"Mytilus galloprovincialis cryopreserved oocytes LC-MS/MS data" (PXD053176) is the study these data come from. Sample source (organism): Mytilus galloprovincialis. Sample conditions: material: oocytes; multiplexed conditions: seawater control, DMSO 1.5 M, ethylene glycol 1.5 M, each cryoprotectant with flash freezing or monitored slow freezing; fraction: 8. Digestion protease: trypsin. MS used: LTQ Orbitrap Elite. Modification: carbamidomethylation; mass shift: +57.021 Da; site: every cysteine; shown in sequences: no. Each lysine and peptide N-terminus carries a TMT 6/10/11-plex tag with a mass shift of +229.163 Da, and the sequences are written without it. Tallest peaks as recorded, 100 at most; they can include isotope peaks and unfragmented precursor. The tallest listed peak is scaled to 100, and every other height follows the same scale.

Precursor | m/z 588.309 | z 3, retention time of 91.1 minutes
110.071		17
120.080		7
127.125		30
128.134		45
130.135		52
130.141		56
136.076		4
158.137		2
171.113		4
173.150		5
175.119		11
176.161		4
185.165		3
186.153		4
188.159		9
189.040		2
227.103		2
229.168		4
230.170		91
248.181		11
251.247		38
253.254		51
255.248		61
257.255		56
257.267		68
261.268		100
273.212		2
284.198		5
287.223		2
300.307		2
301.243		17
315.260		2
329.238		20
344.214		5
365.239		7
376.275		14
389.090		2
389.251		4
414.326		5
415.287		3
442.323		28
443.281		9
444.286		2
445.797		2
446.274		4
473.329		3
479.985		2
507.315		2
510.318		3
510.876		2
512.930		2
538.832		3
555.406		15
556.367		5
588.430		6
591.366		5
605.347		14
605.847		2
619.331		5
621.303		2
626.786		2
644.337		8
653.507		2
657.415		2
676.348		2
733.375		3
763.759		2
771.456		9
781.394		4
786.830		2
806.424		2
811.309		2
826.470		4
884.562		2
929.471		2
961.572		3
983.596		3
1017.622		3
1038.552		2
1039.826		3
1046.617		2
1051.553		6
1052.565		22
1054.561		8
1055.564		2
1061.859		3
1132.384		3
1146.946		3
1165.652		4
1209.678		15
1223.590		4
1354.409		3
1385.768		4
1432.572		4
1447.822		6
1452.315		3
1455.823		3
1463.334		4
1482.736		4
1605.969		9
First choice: NVLTNFHGM(ox)DLTR
Confidence: 0.90
Mods: oxidation on M9
Calculated mass: 1761.9035 Da
Explained intensity: 32%
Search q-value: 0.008
Neutral mass: 1761.905 Da
Order not shown by the fragments: F6-D10, L11-T12
Marked peaks: 230.170 -> cleaved tag, 130.141 -> reporter ion, 130.135 -> reporter ion, 128.134 -> reporter ion, 127.125 -> reporter ion, 110.071 -> immonium H, 175.119 -> y1, 443.281 -> b2, 771.456 -> b5, 644.337 -> y6-CH4SO, 120.080 -> immonium F, 556.367 -> b3, 344.214 -> b1, 389.251 -> y3, 781.394 -> y7-CH4SO, 415.287 -> a2, 1038.552 -> b7-NH3, 657.415 -> b4, 444.286 -> b2 13C